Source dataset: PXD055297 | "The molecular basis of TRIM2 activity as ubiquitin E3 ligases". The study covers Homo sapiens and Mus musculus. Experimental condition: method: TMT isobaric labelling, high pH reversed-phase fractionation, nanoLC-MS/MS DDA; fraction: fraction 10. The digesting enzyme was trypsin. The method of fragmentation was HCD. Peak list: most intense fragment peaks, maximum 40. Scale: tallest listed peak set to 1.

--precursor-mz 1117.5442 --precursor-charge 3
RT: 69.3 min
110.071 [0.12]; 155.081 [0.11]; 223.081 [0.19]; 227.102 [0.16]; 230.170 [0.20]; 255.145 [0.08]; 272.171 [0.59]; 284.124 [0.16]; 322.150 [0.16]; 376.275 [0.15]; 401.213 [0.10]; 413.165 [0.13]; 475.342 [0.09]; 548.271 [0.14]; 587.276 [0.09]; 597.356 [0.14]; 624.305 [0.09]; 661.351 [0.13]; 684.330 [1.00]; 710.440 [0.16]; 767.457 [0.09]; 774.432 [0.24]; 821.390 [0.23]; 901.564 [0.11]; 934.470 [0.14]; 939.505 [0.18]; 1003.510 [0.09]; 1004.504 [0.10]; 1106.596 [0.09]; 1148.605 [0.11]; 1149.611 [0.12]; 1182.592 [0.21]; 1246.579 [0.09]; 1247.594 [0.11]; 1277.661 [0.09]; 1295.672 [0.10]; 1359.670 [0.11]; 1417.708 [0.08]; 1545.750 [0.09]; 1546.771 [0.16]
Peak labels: 272.171 y2 | 401.213 y3 | 587.276 y5 | 684.330 y6 | 821.390 y7 | 934.470 y8 | 1148.605 y10 | 1277.661 y11 | 548.271 b3 | 661.351 b4 | 774.432 b5 | 1003.510 b8 | 1246.579 b10 | 1359.670 b11 | 255.145 y2-NH3 | 597.356 b4-CH4SO | 710.440 b5-CH4SO | 767.457 b6-CH4SO | 939.505 b8-CH4SO | 1182.592 b10-CH4SO | 1295.672 b11-CH4SO | 155.081 int(GP) | 227.102 int(PE) | 284.124 int(GPE) | 413.165 int(PGEE) | 110.071 imm H | 230.170 whole tag | 1149.611 y10 M+1
Best hit: [+229.1629]-GM[+15.9949]NLLGGDENLGPEVGM[+15.9949]QETLLHPGEEPR
Probability correct: 0.99
Alternatives: none
Modified residues: a TMT 6/10/11-plex tag on the N-terminus, oxidation on M2 and oxidation on M17
Chemical formula: C138[13C]4H229N38[15N]O50S2
Source protein: Protein SON (Son, Q9QX47)
Precursor neutral mass: 3349.611 Da
Residues whose order the peaks leave open: G1-N3, G6-D8, E9-N10, G12-Q18, T20-L21, G25-E26, P28-R29